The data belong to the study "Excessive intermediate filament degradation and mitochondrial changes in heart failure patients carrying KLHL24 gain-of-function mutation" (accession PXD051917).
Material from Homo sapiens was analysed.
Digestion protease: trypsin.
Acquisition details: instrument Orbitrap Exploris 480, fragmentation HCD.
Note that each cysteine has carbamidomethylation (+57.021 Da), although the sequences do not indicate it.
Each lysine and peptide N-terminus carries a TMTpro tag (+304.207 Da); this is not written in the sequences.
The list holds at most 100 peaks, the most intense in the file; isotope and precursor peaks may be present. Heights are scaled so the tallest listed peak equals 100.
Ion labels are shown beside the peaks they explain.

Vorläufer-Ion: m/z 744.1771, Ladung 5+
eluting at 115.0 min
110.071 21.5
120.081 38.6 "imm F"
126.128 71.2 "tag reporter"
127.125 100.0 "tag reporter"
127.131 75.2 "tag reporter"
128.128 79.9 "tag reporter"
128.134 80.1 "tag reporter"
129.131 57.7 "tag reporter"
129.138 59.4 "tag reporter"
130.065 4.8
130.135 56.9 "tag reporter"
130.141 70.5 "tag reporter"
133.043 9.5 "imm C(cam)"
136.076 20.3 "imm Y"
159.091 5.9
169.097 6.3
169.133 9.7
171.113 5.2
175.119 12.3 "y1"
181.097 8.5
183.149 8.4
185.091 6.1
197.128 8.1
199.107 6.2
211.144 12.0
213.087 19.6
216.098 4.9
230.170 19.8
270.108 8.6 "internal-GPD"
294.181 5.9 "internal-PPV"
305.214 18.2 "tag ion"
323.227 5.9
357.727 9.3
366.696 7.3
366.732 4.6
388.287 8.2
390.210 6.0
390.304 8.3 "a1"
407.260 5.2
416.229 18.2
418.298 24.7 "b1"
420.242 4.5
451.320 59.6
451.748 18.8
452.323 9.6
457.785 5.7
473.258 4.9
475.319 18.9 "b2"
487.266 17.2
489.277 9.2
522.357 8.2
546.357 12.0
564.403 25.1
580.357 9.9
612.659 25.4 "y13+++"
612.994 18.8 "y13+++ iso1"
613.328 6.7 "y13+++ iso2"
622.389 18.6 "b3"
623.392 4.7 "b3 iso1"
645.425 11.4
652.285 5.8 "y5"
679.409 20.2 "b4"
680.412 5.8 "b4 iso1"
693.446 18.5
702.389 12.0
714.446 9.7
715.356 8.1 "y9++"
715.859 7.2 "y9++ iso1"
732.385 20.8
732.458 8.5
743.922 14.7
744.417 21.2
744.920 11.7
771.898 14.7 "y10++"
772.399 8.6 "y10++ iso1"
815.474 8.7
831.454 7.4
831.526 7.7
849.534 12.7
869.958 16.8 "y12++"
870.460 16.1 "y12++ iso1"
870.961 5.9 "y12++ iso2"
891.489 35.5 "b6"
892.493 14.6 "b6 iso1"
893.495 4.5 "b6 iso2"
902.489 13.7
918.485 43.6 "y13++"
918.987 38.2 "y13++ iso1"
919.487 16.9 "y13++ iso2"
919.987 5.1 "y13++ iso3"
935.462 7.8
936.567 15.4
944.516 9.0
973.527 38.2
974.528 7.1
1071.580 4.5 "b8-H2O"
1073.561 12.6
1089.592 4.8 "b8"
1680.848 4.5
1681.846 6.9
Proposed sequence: IGFGPDPTFSSCVPDPPVISEEKGPCYR
How sure: 90%
Not ruled out: none in contention
PTMs: only the fixed ones; Calculated mass: 3715.8512 Da; Protein: Latent-transforming growth factor beta-binding protein 1 (LTBP1, Q14766); Residues: 654-681; Measured neutral mass: 3715.849 Da